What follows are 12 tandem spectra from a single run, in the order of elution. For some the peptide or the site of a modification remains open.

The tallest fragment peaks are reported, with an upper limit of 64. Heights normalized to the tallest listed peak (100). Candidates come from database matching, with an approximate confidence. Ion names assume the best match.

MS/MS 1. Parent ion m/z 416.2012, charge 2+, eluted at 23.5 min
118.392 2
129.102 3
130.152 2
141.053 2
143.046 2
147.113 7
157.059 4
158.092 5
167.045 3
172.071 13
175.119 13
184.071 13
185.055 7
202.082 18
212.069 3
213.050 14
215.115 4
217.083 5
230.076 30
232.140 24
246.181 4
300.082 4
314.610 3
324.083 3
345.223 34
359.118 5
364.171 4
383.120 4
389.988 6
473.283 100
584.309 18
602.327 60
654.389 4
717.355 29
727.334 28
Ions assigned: 175.12 (y1 +R); 232.14 (y2 +G); 345.22 (y3 +L); 473.28 (y5 +GA); 602.33 (y6 +E); 717.36 (y7 +D); 230.08 (b2 +ND); 359.12 (b3 +E); 158.09 (y1-NH3); 215.12 (y2-NH3); 584.31 (y6-H2O); 212.07 (b2-H2O); 213.05 (b2-NH3); 202.08 (a2)
Top candidate: NDEGALGR
Assignment confidence: 0.99
Share of listed intensity explained: 74%
Protein: Regulator of chromosome condensation (RCC1, P18754)

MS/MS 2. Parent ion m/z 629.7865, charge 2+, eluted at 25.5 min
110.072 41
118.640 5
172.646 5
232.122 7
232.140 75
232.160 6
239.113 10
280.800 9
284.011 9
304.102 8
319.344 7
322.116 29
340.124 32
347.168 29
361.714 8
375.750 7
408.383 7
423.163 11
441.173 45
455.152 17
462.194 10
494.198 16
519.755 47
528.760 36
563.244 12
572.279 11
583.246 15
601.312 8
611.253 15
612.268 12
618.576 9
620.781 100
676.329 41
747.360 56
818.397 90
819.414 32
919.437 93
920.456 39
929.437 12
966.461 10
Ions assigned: 232.14 (y2 +GR); 347.17 (y3 +D); 462.19 (y4 +D); 563.24 (y5 +T); 676.33 (y6 +L); 747.36 (y7 +A); 818.40 (y8 +A); 919.44 (y9 +T); 528.76 (y10++ +H); 572.28 (y11++ +S); 340.12 (b3 +DSH); 441.17 (b4 +T); 583.25 (b6 +AA); 519.76 (y10-H2O++); 322.12 (b3-H2O); 423.16 (b4-H2O); 494.20 (b5-H2O); 620.78 (p-H2O++); 239.11 (int HT); 110.07 (H immonium)
Top candidate: DSHTAALTDDGR
Assignment confidence: 0.99
Share of listed intensity explained: 77%
Protein: Regulator of chromosome condensation (RCC1, P18754)

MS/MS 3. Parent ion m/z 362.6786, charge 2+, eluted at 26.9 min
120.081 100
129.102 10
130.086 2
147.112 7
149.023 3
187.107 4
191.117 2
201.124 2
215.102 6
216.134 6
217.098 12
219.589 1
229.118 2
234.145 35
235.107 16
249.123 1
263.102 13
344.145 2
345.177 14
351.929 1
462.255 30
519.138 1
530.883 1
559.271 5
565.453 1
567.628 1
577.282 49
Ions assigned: 147.11 (y1 +K); 234.15 (y2 +S); 462.26 (y4 +VE); 577.28 (y5 +D); 263.10 (b2 +FD); 129.10 (y1-H2O); 130.09 (y1-NH3); 216.13 (y2-H2O); 345.18 (y3-H2O); 559.27 (y5-H2O); 235.11 (a2); 187.11 (int DV-CO); 201.12 (int VE-CO); 215.10 (int DV); 229.12 (int VE); 344.15 (int DVE); 120.08 (F immonium)
Top candidate: FDVESK
Assignment confidence: 0.95
Share of listed intensity explained: 92%

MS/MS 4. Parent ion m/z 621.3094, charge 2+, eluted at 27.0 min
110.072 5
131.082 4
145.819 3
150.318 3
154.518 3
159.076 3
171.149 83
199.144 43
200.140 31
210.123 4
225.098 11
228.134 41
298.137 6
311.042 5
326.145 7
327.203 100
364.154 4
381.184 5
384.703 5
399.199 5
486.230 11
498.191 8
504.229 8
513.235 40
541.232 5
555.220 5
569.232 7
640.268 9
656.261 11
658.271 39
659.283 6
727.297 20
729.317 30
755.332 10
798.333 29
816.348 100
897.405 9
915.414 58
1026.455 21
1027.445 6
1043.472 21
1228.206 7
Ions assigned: 399.20 (y4); 486.23 (y5 +S); 658.27 (y7 +GD); 729.32 (y8 +A); 816.35 (y9 +S); 915.41 (y10 +V); 1043.47 (y11 +Q); 199.14 (b2 +VV); 327.20 (b3 +Q); 381.18 (y4-H2O); 640.27 (y7-H2O); 798.33 (y9-H2O); 897.41 (y10-H2O); 1026.46 (y11-NH3); 513.24 (y11-H2O++); 171.15 (a2); 131.08 (int SA-CO); 159.08 (int SA); 200.14 (int VQ-CO); 225.10 (int SH); 228.13 (int VQ); 326.15 (int SHT); 110.07 (H immonium)
Top candidate: VVQVSAGDSHTAA
Assignment confidence: 0.99
Share of listed intensity explained: 85%
Protein: Regulator of chromosome condensation (RCC1, P18754)

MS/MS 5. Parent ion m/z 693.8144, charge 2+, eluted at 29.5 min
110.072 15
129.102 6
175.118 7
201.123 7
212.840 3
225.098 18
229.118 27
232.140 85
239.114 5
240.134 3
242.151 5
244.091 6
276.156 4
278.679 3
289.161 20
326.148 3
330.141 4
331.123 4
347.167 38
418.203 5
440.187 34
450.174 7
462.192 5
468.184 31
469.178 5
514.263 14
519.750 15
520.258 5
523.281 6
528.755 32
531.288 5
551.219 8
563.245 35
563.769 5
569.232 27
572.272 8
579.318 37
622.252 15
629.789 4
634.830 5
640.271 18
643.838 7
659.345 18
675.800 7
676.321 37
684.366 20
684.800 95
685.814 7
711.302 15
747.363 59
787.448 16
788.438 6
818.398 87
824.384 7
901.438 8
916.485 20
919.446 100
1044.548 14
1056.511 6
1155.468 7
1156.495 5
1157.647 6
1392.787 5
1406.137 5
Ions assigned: 175.12 (y1 +R); 232.14 (y2 +G); 347.17 (y3 +D); 462.19 (y4 +D); 563.25 (y5 +T); 676.32 (y6 +L); 747.36 (y7 +A); 818.40 (y8 +A); 919.45 (y9 +T); 1056.51 (y10 +H); 528.76 (y10++); 572.27 (y11++ +S); 629.79 (y12++ +D); 244.09 (b3 +AGD); 331.12 (b4 +S); 468.18 (b5 +H); 569.23 (b6 +T); 640.27 (b7 +A); 711.30 (b8 +A); 824.38 (b9 +L); 330.14 (y3-NH3); 901.44 (y9-H2O); 519.75 (y10-H2O++); 563.77 (y11-NH3++); 450.17 (b5-H2O); 551.22 (b6-H2O); 622.25 (b7-H2O); 440.19 (a5); 684.80 (p-H2O++); 225.10 (int SH); 239.11 (int HT); 326.15 (int SHT); 110.07 (H immonium)
Top candidate: AGDSHTAALTDDGR
Assignment confidence: 0.99
Share of listed intensity explained: 74%
Protein: Regulator of chromosome condensation (RCC1, P18754)

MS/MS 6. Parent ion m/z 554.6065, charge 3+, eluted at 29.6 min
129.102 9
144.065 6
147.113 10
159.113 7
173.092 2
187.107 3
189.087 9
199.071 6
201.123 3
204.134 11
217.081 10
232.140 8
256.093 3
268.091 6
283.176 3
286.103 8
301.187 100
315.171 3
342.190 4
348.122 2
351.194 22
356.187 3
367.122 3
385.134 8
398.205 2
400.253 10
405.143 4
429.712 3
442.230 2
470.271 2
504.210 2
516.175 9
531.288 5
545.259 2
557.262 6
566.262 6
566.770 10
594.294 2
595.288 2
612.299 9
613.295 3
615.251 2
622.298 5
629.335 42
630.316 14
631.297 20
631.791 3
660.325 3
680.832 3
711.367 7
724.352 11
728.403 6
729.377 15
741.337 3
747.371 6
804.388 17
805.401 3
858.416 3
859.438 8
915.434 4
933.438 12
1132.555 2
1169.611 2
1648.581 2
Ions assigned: 147.11 (y1 +K); 204.13 (y2 +G); 301.19 (y3 +P); 400.25 (y4 +V); 531.29 (y5 +M); 660.33 (y6 +E); 747.37 (y7 +S); 804.39 (y8 +G); 933.44 (y9 +E); 442.23 (b4); 630.32 (b6 +TS); 729.38 (b7 +V); 858.42 (b8 +E); 429.71 (b8++); 566.26 (b11++ +GSE); 631.79 (b12++ +M); 129.10 (y1-H2O); 187.11 (y2-NH3); 283.18 (y3-H2O); 915.43 (y9-H2O); 612.30 (b6-H2O); 613.30 (b6-NH3); 711.37 (b7-H2O); 356.19 (b7-H2O++); 557.26 (b11-H2O++); 189.09 (int TS); 199.07 (int DT-H2O); 217.08 (int DT); 348.12 (int SEM); 405.14 (int GSEM)
Top candidate: LGRDTSVEGSEMVPGK
Assignment confidence: 0.90
Share of listed intensity explained: 57%
Protein: Regulator of chromosome condensation (RCC1, P18754)

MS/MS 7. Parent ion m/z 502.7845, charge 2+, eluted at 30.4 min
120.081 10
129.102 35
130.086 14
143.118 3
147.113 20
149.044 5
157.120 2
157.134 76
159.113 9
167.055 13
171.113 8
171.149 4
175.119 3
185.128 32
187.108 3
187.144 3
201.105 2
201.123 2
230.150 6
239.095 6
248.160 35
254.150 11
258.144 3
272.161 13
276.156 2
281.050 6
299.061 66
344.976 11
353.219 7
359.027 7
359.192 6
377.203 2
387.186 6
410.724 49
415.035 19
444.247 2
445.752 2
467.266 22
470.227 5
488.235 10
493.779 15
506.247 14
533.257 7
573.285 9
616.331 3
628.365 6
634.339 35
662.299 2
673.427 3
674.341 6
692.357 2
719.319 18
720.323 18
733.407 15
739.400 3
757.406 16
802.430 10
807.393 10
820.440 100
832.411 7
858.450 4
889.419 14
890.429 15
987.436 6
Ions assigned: 147.11 (y1 +K); 248.16 (y2 +T); 377.20 (y3 +E); 506.25 (y4 +E); 634.34 (y5 +K); 733.41 (y6 +V); 820.44 (y7 +S); 410.72 (y7++); 467.27 (y8++ +L); 185.13 (b2 +AL); 272.16 (b3 +S); 628.37 (b6 +VKE); 757.41 (b7 +E); 858.45 (b8 +T); 129.10 (y1-H2O); 130.09 (y1-NH3); 230.15 (y2-H2O); 359.19 (y3-H2O); 488.24 (y4-H2O); 616.33 (y5-H2O); 802.43 (y7-H2O); 254.15 (b3-H2O); 353.22 (b4-H2O); 739.40 (b7-H2O); 157.13 (a2); 493.78 (p-H2O++); 159.11 (int SV-CO); 187.11 (int SV); 201.12 (int LS); 258.14 (int KE); 387.19 (int KEE); 444.25 (int SVKE)
Top candidate: ALSVKEETK
Assignment confidence: 0.99
Share of listed intensity explained: 66%
Protein: Ran-specific GTPase-activating protein (RANBP1, P43487)

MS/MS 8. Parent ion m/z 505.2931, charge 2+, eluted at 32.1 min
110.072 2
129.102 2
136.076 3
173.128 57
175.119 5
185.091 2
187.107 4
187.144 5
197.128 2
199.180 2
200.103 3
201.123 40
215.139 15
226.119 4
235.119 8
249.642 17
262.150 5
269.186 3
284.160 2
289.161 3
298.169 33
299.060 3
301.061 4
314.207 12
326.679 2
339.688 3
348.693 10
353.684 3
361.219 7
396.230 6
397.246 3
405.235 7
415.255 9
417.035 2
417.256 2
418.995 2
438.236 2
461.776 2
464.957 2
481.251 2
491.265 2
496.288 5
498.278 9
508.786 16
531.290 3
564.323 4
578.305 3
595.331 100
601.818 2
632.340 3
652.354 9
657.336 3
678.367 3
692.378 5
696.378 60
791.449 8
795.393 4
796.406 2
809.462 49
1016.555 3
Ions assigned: 175.12 (y1 +R); 262.15 (y2 +S); 361.22 (y3 +V); 498.28 (y4 +H); 249.64 (y4++); 595.33 (y5 +P); 298.17 (y5++); 696.38 (y6 +T); 348.69 (y6++); 809.46 (y7 +I); 405.24 (y7++); 461.78 (y8++ +L); 201.12 (b2 +SL); 314.21 (b3 +I); 415.26 (b4 +T); 481.25 (y4-NH3); 578.31 (y5-NH3); 289.16 (y5-H2O++); 678.37 (y6-H2O); 339.69 (y6-H2O++); 791.45 (y7-H2O); 396.23 (y7-H2O++); 397.25 (b4-H2O); 173.13 (a2); 496.29 (p-H2O++); 187.11 (int VS); 187.14 (int IT-CO); 197.13 (int IT-H2O); 215.14 (int IT); 235.12 (int PH); 110.07 (H immonium)
Top candidate: SLITPHVSR
Assignment confidence: 0.99
Share of listed intensity explained: 84%

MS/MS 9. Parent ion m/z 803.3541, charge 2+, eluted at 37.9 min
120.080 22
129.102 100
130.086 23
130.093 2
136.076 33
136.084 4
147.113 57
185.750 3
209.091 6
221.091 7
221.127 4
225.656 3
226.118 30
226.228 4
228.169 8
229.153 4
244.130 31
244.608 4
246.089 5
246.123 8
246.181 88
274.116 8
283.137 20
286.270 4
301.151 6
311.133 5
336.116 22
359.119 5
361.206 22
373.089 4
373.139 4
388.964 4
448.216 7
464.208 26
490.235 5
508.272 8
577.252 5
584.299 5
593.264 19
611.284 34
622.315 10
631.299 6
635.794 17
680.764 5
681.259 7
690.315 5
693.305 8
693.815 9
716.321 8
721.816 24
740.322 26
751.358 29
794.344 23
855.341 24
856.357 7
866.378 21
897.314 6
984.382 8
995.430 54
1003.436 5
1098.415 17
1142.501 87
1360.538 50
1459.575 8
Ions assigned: 147.11 (y1 +K); 246.18 (y2 +V); 361.21 (y3 +D); 508.27 (y4 +F); 622.32 (y5 +N); 751.36 (y6 +E); 866.38 (y7 +D); 995.43 (y8 +E); 1142.50 (y9 +F); 635.79 (y10++ +K); 693.31 (y11++ +D); 721.82 (y12++ +G); 221.09 (b2 +YG); 336.12 (b3 +D); 464.21 (b4 +K); 611.28 (b5 +F); 740.32 (b6 +E); 855.34 (b7 +D); 984.38 (b8 +E); 1098.42 (b9 +N); 1360.54 (b11 +FD); 680.76 (b11++); 1459.58 (b12 +V); 129.10 (y1-H2O); 130.09 (y1-NH3); 228.17 (y2-H2O); 229.15 (y2-NH3); 593.26 (b5-H2O); 794.34 (p-H2O++); 244.13 (int DK); 301.15 (int GDK); 359.12 (int DEN); 448.22 (int GDKF); 120.08 (F immonium); 136.08 (Y immonium); 681.26 (b11++ M+1)
Top candidate: YGDKFEDENFDVK
Assignment confidence: 0.99
Share of listed intensity explained: 84%
Protein: E3 SUMO-protein ligase RanBP2 (RANBP2, P49792)

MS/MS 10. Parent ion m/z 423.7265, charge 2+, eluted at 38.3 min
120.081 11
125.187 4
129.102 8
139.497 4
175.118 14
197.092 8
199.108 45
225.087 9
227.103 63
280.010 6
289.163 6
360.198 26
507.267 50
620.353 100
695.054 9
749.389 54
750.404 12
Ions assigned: 175.12 (y1 +R); 289.16 (y2 +N); 360.20 (y3 +A); 507.27 (y4 +F); 620.35 (y5 +L); 749.39 (y6 +E); 227.10 (b2 +PE); 199.11 (a2); 120.08 (F immonium)
Top candidate: PELFANR
Assignment confidence: 0.99
Share of listed intensity explained: 86%
Protein: Regulator of chromosome condensation (RCC1, P18754)

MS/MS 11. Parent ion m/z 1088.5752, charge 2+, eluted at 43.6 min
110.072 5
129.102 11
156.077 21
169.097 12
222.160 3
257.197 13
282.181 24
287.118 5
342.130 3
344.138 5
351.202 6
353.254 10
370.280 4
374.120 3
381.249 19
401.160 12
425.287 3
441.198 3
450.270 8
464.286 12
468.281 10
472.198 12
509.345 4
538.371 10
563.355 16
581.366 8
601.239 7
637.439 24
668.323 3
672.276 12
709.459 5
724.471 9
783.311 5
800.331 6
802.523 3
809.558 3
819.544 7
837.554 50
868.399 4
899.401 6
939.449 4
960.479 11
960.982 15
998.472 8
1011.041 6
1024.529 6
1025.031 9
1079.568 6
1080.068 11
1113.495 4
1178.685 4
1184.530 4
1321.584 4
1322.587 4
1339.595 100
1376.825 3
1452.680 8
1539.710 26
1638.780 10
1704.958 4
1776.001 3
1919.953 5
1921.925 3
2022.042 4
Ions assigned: 156.08 (y1 +H); 287.12 (y2 +M); 344.14 (y3 +G); 401.16 (y4 +G); 472.20 (y5 +A); 601.24 (y6 +E); 672.28 (y7 +A); 800.33 (y8 +Q); 899.40 (y9 +V); 998.47 (y10 +V); 1113.50 (y11 +D); 1339.60 (y13 +PE); 1452.68 (y14 +I); 1539.71 (y15 +S); 1638.78 (y16 +V); 1919.95 (y19 +PAL); 960.48 (y19++); 1024.53 (y20++ +K); 257.20 (b2 +KK); 425.29 (b4 +PA); 538.37 (b5 +L); 637.44 (b6 +V); 724.47 (b7 +S); 837.55 (b8 +I); 1178.69 (b11 +PED); 1376.83 (b13 +VV); 1704.96 (b16 +QAE); 1776.00 (b17 +A); 1011.04 (b20++ +GGM); 783.31 (y8-NH3); 1321.58 (y13-H2O); 819.54 (b8-H2O); 809.56 (a8); 1079.57 (p-H2O++); 1080.07 (p-NH3++); 169.10 (int PA); 282.18 (int PAL); 342.13 (int PED); 381.25 (int PALV); 441.20 (int PEDV); 468.28 (int PALVS); 581.37 (int PALVSI); 668.32 (int PEDVVQ); 110.07 (H immonium); 960.98 (y19++ M+1); 1025.03 (y20++ M+1); 1322.59 (y13-H2O M+1)
Top candidate: KKPALVSIPEDVVQAEAGGMH
Assignment confidence: 0.99
Share of listed intensity explained: 84%
Protein: Regulator of chromosome condensation (RCC1, P18754)

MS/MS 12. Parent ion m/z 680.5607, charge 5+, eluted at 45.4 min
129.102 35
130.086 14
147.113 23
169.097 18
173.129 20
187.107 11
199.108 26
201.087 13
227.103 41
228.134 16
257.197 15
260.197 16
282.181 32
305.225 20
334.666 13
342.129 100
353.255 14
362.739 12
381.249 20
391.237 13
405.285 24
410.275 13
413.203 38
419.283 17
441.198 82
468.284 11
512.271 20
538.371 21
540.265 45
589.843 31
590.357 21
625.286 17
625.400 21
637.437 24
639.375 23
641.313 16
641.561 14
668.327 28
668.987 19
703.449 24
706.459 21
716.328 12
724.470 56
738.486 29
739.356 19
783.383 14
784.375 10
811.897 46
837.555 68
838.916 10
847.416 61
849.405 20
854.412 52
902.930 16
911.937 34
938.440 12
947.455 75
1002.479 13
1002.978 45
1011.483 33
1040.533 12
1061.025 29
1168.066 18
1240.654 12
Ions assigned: 257.20 (b2 +KK); 129.10 (b2++); 538.37 (b5 +PAL); 637.44 (b6 +V); 724.47 (b7 +S); 362.74 (b7++); 837.56 (b8 +I); 419.28 (b8++); 589.84 (b11++ +PED); 639.38 (b12++ +V); 706.46 (b7-H2O); 410.28 (b8-H2O++); 282.18 (int PAL); 342.13 (int PED); 381.25 (int PALV); 441.20 (int PEDV); 468.28 (int PALVS); 540.27 (int PEDVV); 668.33 (int PEDVVQ)
Top candidate: KKPALVSIPEDVVQAEAGGMHTVC[+57.0215]LSKSGQVY
Assignment confidence: 0.60

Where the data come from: In terms of species, the sample is from Homo sapiens. The fragments were produced by HCD.